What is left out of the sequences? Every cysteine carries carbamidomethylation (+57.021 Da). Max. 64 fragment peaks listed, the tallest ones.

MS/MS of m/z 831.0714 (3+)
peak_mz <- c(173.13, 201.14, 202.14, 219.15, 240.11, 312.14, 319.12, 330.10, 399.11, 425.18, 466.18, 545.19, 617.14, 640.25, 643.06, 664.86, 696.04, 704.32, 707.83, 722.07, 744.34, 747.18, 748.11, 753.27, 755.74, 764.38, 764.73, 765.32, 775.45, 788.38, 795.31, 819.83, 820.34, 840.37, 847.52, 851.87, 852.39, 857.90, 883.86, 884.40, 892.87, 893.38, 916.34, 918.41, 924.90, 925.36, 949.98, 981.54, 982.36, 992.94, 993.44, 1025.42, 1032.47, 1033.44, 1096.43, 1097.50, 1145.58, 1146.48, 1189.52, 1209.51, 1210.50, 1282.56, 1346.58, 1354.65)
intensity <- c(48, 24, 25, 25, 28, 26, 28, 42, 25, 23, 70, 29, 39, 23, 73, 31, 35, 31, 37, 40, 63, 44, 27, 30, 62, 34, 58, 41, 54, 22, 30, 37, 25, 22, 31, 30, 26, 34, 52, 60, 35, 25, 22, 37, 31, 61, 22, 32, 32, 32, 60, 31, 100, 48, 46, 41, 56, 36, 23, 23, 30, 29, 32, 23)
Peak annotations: 319.12 is y3, 466.18 is y4, 764.38 is y7, 982.36 is y9, 1096.43 is y10, 1209.51 is y11, 1346.58 is y12, 753.27 is y14(2+), 925.36 is y17(2+), 617.14 is y17(3+), 981.54 is y18(2+), 1025.42 is y19(2+), 1189.52 is y23(2+), 201.14 is b2, 1145.58 is b12, 1282.56 is b13, 755.74 is b15(2+), 893.38 is y8-H2O, 240.11 is b3-H2O, 425.18 is b5-H2O, 173.13 is a2, 851.87 is y16-NH3(2+) or y16-H2O(2+), 916.34 is y17-NH3(2+) or y17-H2O(2+), 1097.50 is y10 iso1, 1146.48 is b12 iso1
Sequences that fit:
* LSGGQSIEQSSAHLNAM(+15.99)NALFGSR 99%
Modified residues: oxidation on M17
Mass error: +0.1 ppm
Backbone bonds with an ion: 13 of 23
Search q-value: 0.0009
Cleavage: one end was not made by the enzyme
Residues whose order the peaks leave open: G3-Q5, E8-S10, S11-A12, A16-M17, N18-L20, G22-R24

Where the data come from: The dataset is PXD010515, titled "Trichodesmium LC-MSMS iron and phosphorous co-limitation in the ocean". The sample was prepared from Trichodesmium erythraeum IMS101. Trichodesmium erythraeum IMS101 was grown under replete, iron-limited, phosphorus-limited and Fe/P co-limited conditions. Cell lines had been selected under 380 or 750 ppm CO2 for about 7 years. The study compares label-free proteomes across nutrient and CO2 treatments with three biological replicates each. Recorded for this sample: strain: IMS101. Digestion enzyme: trypsin. MS/MS acquired on Orbitrap Fusion. Fragments were measured at unit resolution, so match them within 0.5 m/z.